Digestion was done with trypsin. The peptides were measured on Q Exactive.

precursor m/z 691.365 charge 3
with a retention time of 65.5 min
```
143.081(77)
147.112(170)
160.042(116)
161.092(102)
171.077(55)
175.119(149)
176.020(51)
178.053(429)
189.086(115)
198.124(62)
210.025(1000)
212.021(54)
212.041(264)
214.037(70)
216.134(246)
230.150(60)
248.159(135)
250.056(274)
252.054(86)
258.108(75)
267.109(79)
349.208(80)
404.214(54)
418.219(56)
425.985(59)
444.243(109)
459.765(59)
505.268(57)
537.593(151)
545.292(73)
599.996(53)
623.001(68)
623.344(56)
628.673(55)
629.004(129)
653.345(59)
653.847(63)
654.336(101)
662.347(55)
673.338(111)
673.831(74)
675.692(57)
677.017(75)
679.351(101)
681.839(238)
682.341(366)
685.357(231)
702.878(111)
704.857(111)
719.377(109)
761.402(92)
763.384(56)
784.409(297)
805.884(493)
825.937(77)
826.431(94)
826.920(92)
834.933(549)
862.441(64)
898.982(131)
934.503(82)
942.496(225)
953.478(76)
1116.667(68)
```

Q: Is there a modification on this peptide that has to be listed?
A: No reportable modification.

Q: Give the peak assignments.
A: 147.112 = y1 +K | 248.159 = y2 +T | 349.208 = y3 +T | 719.377 = y7 | 653.345 = y12 2+ | 702.878 = y13 2+ +V | 784.409 = y14 2+ +Y | 834.933 = y15 2+ +T | 898.982 = y16 2+ +K | 942.496 = y17 2+ +S | 662.347 = y18 3+ +T | 189.086 = b2 +ST | 404.214 = b4 +SK | 505.268 = b5 +T | 761.402 = b14 2+ | 826.920 = b15 2+ +M | 862.441 = b16 2+ +A | 230.150 = y2-H2O | 825.937 = y15-H2O 2+ | 826.431 = y15-NH3 2+ | 171.077 = b2-H2O | 258.108 = b3-H2O | 161.092 = a2 | 685.357 = parent-H2O 3+ | 653.847 = y12 2+ isotope

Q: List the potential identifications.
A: STSKTYVISRTEPAMATTK, good